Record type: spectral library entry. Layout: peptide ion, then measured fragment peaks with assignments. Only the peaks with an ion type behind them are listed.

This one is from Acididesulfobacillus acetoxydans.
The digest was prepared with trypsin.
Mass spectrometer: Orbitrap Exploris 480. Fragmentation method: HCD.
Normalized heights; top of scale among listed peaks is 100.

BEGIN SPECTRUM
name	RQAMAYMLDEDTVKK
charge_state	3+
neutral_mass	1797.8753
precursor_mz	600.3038
# mz	int (%)	label
101.072	3	immonium Q
102.056	4	immonium E
104.053	55	immonium M
129.103	24	y1-H2O
130.087	5	y1-NH3
136.076	60	immonium Y
147.114	9	y1
201.125	4	TV internal
229.119	7	LD internal
245.079	3	DE internal
275.209	12	y2
298.142	3	DTV-H2O internal
316.154	3	DTV internal
351.198	5	y6-H2O²⁺
356.205	6	b3
361.178	5	b6²⁺
417.717	5	y7²⁺
461.154	5	DEDT internal
474.259	10	y8²⁺
475.331	8	y4
487.249	14	b4
530.289	8	a5
539.781	3	y9²⁺
558.285	70	b5
590.357	10	y5
693.356	16	a6
719.396	19	y6
721.349	100	b6
816.411	6	y7-H2O
824.393	15	a7
834.425	60	y7
852.390	56	b7
929.502	4	y8-H2O
947.510	48	y8
965.473	4	b8
1078.552	14	y9
END SPECTRUM
Confidence: high, 99%

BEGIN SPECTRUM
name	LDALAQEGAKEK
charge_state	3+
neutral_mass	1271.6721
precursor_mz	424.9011
# mz	int (%)	label
101.072	11	immonium Q
102.056	20	immonium E
129.103	29	y1-H2O
130.087	11	y1-NH3
147.114	28	y1
157.134	65	AL-CO internal
159.077	97	DA-CO internal
185.129	36	AL internal
187.072	92	DA internal
200.104	15	AQ internal
201.125	34	a2
229.120	46	b2
256.168	3	ALA internal
258.110	17	QE internal
258.146	8	y2-H2O
272.163	4	a3
276.158	6	y2
282.147	5	b3-H2O
300.157	39	b3
313.190	3	LAQ internal
329.149	3	AQE internal
371.195	11	DALA internal
384.228	2	ALAQ internal
386.207	13	y7-H2O²⁺
386.699	20	y7-NH3²⁺
395.212	7	y7²⁺
404.255	7	y3
430.729	32	y8²⁺
442.232	2	LAQE internal
475.292	6	y4
478.766	5	y9-NH3²⁺
487.271	26	y9²⁺
514.281	3	y10-NH3²⁺
522.791	19	y10²⁺
532.312	38	y5
571.298	5	y11-H2O²⁺
580.303	21	y11²⁺
643.343	11	y6-H2O
661.359	100	y6
771.403	9	y7-H2O
772.391	29	y7-NH3
789.414	29	y7
842.446	5	y8-H2O
843.438	6	y8-NH3
860.453	79	y8
973.547	9	y9
END SPECTRUM
Confidence: high, 99%

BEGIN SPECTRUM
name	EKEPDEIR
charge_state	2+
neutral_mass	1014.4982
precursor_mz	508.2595
# mz	int (%)	label
102.056	6	a1
112.088	6	immonium R-NH3
175.120	29	y1
240.136	32	b2-H2O
258.146	4	b2
288.204	14	y2
315.169	5	y5²⁺
342.130	2	EPD internal
369.178	16	b3-H2O
387.187	16	b3
399.233	1	y3-H2O
417.248	11	y3
443.739	4	y7²⁺
499.252	17	precursor-H2O²⁺
532.277	4	y4
612.303	3	y5-NH3
629.328	100	y5
740.365	7	y6-H2O
758.373	43	y6
END SPECTRUM
Confidence: high, 99%

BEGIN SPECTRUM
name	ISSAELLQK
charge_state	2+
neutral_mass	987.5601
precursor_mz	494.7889
# mz	int (%)	label
101.072	5	immonium Q
102.056	6	immonium E
129.103	55	y1-H2O
147.114	13	y1
173.129	36	a2
201.125	28	b2
257.163	6	y2-H2O
275.173	12	y2
288.120	9	SAE internal
375.150	6	SSAE internal
388.259	17	y3
401.206	9	SAEL internal
470.228	8	b5-H2O
501.343	16	y4
583.316	6	b6-H2O
601.319	10	b6
630.391	12	y5
701.421	18	y6
788.453	69	y7
875.486	100	y8
END SPECTRUM
Confidence: high, 99%